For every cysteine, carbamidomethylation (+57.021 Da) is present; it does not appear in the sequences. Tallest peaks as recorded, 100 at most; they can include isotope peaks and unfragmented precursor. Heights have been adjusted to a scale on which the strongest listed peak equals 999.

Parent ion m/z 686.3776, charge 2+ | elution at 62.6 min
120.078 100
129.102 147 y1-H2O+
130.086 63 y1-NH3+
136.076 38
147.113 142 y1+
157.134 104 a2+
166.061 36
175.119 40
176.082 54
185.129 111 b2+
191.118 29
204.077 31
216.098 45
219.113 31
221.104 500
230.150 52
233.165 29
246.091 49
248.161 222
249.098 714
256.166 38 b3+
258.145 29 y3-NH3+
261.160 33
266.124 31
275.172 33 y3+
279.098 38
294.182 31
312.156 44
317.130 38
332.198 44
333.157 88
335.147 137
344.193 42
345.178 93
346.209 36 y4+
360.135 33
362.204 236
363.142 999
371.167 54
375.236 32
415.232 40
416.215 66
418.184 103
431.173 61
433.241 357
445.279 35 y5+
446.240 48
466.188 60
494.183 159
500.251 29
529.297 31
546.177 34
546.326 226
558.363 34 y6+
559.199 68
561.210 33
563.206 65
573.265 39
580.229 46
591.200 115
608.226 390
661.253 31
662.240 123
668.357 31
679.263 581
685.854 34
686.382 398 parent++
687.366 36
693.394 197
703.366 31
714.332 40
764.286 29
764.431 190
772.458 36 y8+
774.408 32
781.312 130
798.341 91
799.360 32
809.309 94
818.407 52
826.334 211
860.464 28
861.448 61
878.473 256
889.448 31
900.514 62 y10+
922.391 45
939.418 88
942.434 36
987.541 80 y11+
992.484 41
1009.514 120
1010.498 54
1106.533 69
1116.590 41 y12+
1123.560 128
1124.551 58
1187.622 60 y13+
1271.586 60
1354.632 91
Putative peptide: AIAESGADVIVAGAK
Confidence: highly likely, 90%
Not ruled out: n/a
Precursor mass error: +0.1 ppm
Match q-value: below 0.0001
Protein: T-complex protein 1 subunit theta (g.20738, A0A1B6FCW8)

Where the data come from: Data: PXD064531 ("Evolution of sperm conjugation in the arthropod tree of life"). Protease for the digest: trypsin. Which instrument? Orbitrap Fusion Lumos.